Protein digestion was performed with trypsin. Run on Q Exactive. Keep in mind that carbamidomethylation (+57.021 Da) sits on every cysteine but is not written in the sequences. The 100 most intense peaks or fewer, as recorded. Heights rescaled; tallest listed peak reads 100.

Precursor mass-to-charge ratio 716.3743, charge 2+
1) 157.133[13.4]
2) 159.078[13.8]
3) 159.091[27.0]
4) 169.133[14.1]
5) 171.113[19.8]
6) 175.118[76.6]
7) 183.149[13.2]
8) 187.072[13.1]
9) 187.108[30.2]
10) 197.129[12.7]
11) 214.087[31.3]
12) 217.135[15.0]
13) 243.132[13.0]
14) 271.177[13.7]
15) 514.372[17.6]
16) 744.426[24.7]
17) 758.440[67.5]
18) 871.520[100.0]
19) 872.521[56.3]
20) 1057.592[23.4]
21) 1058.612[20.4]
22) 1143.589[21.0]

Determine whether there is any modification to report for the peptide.
Negative.

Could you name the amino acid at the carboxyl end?
The residue is arginine (R).

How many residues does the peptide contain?
Residue count: 12.

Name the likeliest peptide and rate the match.
  EGTSWLEDILIR, 99%

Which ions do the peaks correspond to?
159.078 -> a2 | 159.091 -> W immonium | 175.118 -> y1 | 187.072 -> b2 | 243.132 -> int LE | 271.177 -> y2-NH3 | 514.372 -> y4 | 758.440 -> y6 | 871.520 -> y7 | 872.521 -> y7 isotope | 1057.592 -> y8